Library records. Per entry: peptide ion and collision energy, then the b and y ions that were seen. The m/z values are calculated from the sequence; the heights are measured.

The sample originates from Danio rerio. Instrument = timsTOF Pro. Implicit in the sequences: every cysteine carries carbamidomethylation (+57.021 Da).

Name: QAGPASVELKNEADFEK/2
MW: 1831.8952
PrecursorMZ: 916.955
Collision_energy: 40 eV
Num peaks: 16
276.155 88 y2
423.224 38 y3
425.214 29 b5
538.251 12 y4
609.288 42 y5
611.315 33 b7
738.330 46 y6
740.357 53 b8
852.373 39 y7
853.441 12 b9
980.468 30 y8
1093.552 53 y9
1095.579 100 b11
1222.595 25 y10
1224.622 26 b12
1295.659 50 b13

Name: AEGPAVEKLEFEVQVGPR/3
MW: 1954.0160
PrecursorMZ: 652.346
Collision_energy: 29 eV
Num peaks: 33
258.108 25 b3
272.172 22 y2
278.664 43 y5^2+
328.198 39 y6^2+
329.193 100 y3
355.161 8 b4
426.198 13 b5
428.262 51 y4
466.253 41 y8^2+
512.769 33 b10^2+
525.267 13 b6
556.320 61 y5
586.303 26 b11^2+
650.825 6 b12^2+
651.364 80 y11^2+
654.309 16 b7
655.389 74 y6
715.886 46 y12^2+
764.388 13 b14^2+
765.420 17 y13^2+
782.404 18 b8
784.431 6 y7
800.938 17 y14^2+
813.922 42 b15^2+
842.433 40 b16^2+
849.465 43 y15^2+
877.975 85 y16^2+
931.500 16 y8
1024.531 24 b10
1060.542 17 y9
1171.599 25 b11
1173.626 7 y10
1300.642 12 b12

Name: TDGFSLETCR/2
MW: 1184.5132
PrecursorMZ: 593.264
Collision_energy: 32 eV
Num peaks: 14
217.082 28 b2
274.103 21 b3
335.150 31 y2
421.172 9 b4
436.197 45 y3
508.204 15 b5
565.240 100 y4
621.288 6 b6
678.324 59 y5
750.330 4 b7
765.356 75 y6
912.424 25 y7
969.446 20 y8
1084.473 12 y9

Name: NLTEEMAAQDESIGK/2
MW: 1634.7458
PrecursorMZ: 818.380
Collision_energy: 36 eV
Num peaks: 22
228.134 56 b2
317.218 45 y3
329.182 67 b3
404.250 76 y4
458.225 35 b4
533.293 47 y5
587.267 50 b5
648.320 47 y6
718.308 68 b6
776.378 100 y7
789.345 84 b7
847.416 88 y8
860.382 41 b8
918.453 51 y9
988.440 20 b9
1049.493 71 y10
1103.467 9 b10
1178.536 44 y11
1232.510 34 b11
1307.578 18 y12
1319.542 8 b12
1408.626 16 y13

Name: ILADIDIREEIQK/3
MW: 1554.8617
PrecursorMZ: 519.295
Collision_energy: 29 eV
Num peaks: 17
323.674 71 y5^2+
458.267 93 y7^2+
515.780 33 y8^2+
517.298 49 y4
520.293 71 b9^2+
572.322 52 y9^2+
629.836 64 y10^2+
641.350 42 b6
641.356 11 b11^2+
665.354 100 y11^2+
721.896 73 y12^2+
802.442 47 y6
915.526 49 y7
1030.553 76 y8
1143.637 40 y9
1168.621 30 b10
1258.664 27 y10

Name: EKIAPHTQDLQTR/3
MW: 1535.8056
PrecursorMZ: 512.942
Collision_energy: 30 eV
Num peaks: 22
258.145 29 b2
259.158 14 y4^2+
276.167 32 y2
338.692 33 b6^2+
371.229 14 b3
380.701 37 y6^2+
404.225 40 y3
431.225 28 y7^2+
499.754 90 y8^2+
517.309 81 y4
548.281 90 y9^2+
583.799 100 y10^2+
631.330 30 b11^2+
632.336 97 y5
640.341 46 y11^2+
676.378 21 b6
704.389 47 y12^2+
760.395 50 y6
861.442 66 y7
998.501 15 y8
1095.554 21 y9
1166.591 14 y10

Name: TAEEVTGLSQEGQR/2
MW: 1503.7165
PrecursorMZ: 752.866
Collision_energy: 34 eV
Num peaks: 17
302.135 25 b3
360.199 39 y3
431.177 100 b4
489.242 13 y4
530.246 46 b5
617.300 31 y5
631.293 63 b6
688.315 13 b7
704.332 98 y6
801.399 3 b8
817.416 9 y7
874.438 54 y8
888.431 22 b9
975.485 20 y9
1074.554 26 y10
1203.596 3 y11
1332.639 6 y12

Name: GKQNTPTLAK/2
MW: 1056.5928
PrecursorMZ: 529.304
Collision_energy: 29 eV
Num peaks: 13
186.124 52 b2
314.182 36 b3
331.234 54 y3
428.225 17 b4
432.282 63 y4
529.273 30 b5
529.334 100 y5
630.382 87 y6
727.373 39 b7
744.425 52 y7
840.457 9 b8
872.484 19 y8
911.495 20 b9

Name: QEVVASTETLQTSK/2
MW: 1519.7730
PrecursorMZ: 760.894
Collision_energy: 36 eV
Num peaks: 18
234.145 40 y2
258.108 45 b2
335.193 16 y3
357.177 100 b3
456.245 74 b4
463.251 23 y4
527.282 51 b5
576.335 40 y5
614.314 18 b6
677.383 52 y6
806.425 30 y7
844.405 7 b8
907.473 35 y8
994.505 41 y9
1058.536 13 b10
1065.542 50 y10
1164.611 18 y11
1263.679 35 y12

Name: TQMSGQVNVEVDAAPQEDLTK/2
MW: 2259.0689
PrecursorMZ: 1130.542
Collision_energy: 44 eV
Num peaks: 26
230.114 55 b2
248.160 17 y2
361.154 43 b3
361.245 100 y3
448.186 40 b4
476.271 17 y4
505.208 30 b5
605.314 29 y5
633.266 63 b6
732.334 75 b7
733.373 37 y6
830.425 20 y7
846.377 41 b8
901.463 71 y8
945.446 60 b9
972.500 8 y9
1074.488 8 b10
1087.527 37 y10
1173.557 27 b11
1186.595 10 y11
1288.584 21 b12
1315.638 37 y12
1359.621 17 b13
1414.706 8 y13
1430.658 56 b14
1528.749 33 y14

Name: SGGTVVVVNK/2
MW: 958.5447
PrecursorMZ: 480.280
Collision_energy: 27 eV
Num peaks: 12
261.156 55 y2
303.130 11 b4
360.224 100 y3
402.198 22 b5
459.293 53 y4
501.267 10 b6
558.361 82 y5
600.335 11 b7
657.429 43 y6
758.477 36 y7
815.499 23 y8
872.520 10 y9

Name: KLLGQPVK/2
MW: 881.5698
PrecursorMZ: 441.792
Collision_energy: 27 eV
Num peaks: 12
242.186 10 b2
246.181 18 y2
343.234 100 y3
355.270 14 b3
412.292 11 b4
471.293 11 y4
528.314 31 y5
540.350 38 b5
637.403 9 b6
641.398 54 y6
736.472 17 b7
754.482 15 y7

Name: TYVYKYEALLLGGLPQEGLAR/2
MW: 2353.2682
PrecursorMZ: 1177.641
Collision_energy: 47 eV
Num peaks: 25
246.156 6 y2
265.118 31 b2
359.240 21 y3
364.187 60 b3
416.262 52 y4
527.250 42 b4
545.304 16 y5
655.345 29 b5
673.363 14 y6
770.416 100 y7
818.408 23 b6
883.500 29 y8
940.521 13 y9
947.451 31 b7
997.543 45 y10
1018.488 32 b8
1110.627 15 y11
1131.572 40 b9
1223.711 32 y12
1244.656 22 b10
1336.795 18 y13
1357.740 7 b11
1407.832 7 y14
1414.762 17 b12
1536.874 33 y15

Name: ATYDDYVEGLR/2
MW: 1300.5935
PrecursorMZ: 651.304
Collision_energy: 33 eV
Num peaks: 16
288.203 49 y2
336.155 47 b3
345.224 100 y3
451.182 7 b4
474.267 45 y4
566.209 30 b5
573.336 38 y5
729.273 9 b6
736.399 38 y6
828.341 8 b7
851.426 66 y7
957.384 15 b8
966.453 38 y8
1014.405 14 b9
1127.489 10 b10
1129.516 17 y9